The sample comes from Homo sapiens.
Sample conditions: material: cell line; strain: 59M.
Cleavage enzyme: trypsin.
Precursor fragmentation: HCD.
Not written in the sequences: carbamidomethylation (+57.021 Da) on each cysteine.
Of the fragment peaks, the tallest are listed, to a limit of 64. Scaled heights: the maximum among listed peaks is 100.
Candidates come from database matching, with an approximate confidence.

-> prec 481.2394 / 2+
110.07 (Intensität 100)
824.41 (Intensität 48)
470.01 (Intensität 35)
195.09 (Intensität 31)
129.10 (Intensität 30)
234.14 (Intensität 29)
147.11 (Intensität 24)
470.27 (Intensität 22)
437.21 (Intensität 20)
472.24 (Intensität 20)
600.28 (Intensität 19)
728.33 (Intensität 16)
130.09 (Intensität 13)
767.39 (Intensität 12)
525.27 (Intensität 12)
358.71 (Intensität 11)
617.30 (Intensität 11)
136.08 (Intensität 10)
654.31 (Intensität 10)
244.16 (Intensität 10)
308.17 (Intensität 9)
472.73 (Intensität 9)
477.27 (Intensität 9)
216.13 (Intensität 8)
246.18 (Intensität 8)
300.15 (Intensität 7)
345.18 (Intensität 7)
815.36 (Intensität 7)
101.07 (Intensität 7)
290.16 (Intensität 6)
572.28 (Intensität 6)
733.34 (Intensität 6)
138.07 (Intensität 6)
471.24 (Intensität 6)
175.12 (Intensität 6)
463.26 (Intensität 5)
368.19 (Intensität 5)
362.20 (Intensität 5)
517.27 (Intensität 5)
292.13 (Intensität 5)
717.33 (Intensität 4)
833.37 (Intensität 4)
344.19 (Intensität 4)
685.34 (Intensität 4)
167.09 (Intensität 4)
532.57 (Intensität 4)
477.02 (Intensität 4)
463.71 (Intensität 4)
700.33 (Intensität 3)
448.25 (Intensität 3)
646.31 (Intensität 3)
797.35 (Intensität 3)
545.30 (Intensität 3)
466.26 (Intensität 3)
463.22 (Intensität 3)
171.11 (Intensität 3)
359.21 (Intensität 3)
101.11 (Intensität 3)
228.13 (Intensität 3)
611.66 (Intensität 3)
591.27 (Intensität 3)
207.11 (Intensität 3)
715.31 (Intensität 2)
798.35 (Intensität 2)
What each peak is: 147.11: y1 +K; 234.14: y2 +S; 362.20: y3 +Q; 525.27: y4 +Y; 654.31: y5 +E; 767.39: y6 +I; 824.41: y7 +G; 195.09: b2 +HG; 308.17: b3 +I; 437.21: b4 +E; 600.28: b5 +Y; 728.33: b6 +Q; 815.36: b7 +S; 129.10: y1-H2O; 130.09: y1-NH3; 216.13: y2-H2O; 344.19: y3-H2O; 345.18: y3-NH3; 290.16: b3-H2O; 797.35: b7-H2O; 798.35: b7-NH3; 167.09: a2; 572.28: a5; 700.33: a6; 472.24: p-H2O^2+; 472.73: p-NH3^2+; 171.11: int GI; 292.13: int YQ; 300.15: int GIE; 463.22: int GIEY; 101.07: Imm-Q; 101.11: Imm-K; 110.07: Imm-H; 136.08: Imm-Y
Potential peptides:
1) HGIEYQSK - very high
Theoretical neutral mass: 960.4665 Da
Protein match: Acyl-CoA (8-3)-desaturase (FADS1, O60427)
Protein's organism: Homo sapiens
Neutral mass: 960.464 Da